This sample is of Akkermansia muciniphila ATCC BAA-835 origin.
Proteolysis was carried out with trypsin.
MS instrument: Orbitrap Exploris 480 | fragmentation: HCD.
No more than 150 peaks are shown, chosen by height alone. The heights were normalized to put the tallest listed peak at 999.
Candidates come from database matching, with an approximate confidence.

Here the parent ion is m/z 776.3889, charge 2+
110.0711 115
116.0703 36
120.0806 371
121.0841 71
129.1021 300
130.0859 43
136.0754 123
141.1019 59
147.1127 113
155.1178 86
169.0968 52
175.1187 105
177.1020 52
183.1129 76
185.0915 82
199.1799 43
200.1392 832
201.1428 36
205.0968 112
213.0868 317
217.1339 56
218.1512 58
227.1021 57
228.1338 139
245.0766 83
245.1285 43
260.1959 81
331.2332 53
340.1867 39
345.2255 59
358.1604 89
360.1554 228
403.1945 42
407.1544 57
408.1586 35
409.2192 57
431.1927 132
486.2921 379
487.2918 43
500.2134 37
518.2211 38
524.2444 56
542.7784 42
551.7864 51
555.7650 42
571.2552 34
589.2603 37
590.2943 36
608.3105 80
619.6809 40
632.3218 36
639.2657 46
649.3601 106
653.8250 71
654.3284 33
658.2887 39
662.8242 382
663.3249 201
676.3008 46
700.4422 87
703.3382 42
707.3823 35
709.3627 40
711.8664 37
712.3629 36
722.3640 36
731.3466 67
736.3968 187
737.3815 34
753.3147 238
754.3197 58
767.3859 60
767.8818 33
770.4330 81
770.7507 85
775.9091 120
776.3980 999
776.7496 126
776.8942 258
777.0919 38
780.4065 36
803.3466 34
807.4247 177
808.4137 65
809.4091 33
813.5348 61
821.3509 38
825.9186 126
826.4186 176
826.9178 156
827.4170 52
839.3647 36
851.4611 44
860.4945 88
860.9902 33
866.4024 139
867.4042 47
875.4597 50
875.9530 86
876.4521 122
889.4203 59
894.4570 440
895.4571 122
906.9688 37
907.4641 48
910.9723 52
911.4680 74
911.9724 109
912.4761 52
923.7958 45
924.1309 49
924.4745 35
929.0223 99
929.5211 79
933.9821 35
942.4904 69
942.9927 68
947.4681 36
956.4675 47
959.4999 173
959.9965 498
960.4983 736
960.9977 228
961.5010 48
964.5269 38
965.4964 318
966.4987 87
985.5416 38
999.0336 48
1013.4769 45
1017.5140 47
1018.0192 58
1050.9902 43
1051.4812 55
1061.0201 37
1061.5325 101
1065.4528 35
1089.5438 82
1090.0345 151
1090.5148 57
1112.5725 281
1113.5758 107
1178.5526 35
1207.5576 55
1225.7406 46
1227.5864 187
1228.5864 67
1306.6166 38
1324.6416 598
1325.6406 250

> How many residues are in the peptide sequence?
The peptide is 14 residues long.

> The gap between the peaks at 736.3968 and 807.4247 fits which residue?
Between the peaks lies a gap of 71.0279, matching alanine (A), for which the residue mass is 71.0371.

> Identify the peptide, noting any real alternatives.
NIPDFASASYPEIK (very high, 99%)

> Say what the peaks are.
F immonium = 120.0806 | F immonium 13C = 121.0841 | y1-H2O = 129.1021 | y1-NH3 = 130.0859 | Y immonium = 136.0754 | y1 = 147.1127 | int PD-CO = 185.0915 | a2 = 200.1392 | a2 13C = 201.1428 | int PD = 213.0868 | int PE = 227.1021 | b2 = 228.1338 | y2 = 260.1959 | int PEI = 340.1867 | int PDF = 360.1554 | int PDFA = 431.1927 | y4 = 486.2921 | y4 13C = 487.2918 | int PDFAS = 518.2211 | int PDFASA = 589.2603 | y5-NH3 = 632.3218 | y5 = 649.3601 | y12-H2O^2 = 653.8250 | y12-H2O^2 13C = 654.3284 | y12^2 = 662.8242 | y12^2 13C = 663.3249 | y6 = 736.3968 | parent-H2O^2 = 767.3859 | parent-H2O^2 13C = 767.8818 | y7 = 807.4247 | y8-H2O = 876.4521 | y8 = 894.4570 | y8 13C = 895.4571 | y9 = 965.4964 | y9 13C = 966.4987 | y10 = 1112.5725 | y10 13C = 1113.5758 | y11 = 1227.5864 | y11 13C = 1228.5864 | y12-H2O = 1306.6166 | y12 = 1324.6416 | y12 13C = 1325.6406

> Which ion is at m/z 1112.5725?
The ion y10 accounts for m/z 1112.5725: the last 10 residues (FASASYPEIK), charge 1+.

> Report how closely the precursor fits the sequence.
With a calculated m/z of 776.3881, the error comes to +1.0 ppm.